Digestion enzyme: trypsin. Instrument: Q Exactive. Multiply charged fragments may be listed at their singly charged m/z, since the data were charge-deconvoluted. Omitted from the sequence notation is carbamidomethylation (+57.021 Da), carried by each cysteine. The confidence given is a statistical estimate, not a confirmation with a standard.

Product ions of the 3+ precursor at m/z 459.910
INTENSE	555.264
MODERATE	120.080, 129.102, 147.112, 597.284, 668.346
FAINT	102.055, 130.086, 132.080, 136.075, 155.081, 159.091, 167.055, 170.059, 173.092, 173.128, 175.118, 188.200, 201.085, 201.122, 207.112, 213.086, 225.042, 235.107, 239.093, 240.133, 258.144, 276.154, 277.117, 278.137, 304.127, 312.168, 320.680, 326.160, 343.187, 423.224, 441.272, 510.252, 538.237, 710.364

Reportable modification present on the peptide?
No, nothing to report.

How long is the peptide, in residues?
11 residues in total.

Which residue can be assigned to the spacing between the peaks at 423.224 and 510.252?
The distance between the peaks is 87.028, which fits the residue mass of serine (S), 87.032.

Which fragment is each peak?
imm E at 102.055; imm F at 120.080; y1-H2O at 129.102; y1-NH3 at 130.086; y1 at 147.112; imm W at 159.091; internal LS-CO at 173.128; internal LS at 201.122; internal SF-CO at 207.112; internal PD at 213.086; internal SF at 235.107; y2-H2O at 258.144; y2 at 276.154; internal FE at 277.117; b4^2+ at 278.137; b2-NH3 at 326.160; b2 at 343.187; y3 at 423.224; y4 at 510.252; b4-NH3 at 538.237; b4 at 555.264; y5 at 597.284; b5 at 668.346; y6 at 710.364

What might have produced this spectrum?
WRPDILSSFEK
ID confidence: confident, 99%

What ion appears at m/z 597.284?
The identity of the m/z 597.284 peak is y5: the last 5 residues (SSFEK), charge 1+.

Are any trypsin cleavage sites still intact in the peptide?
Zero missed sites.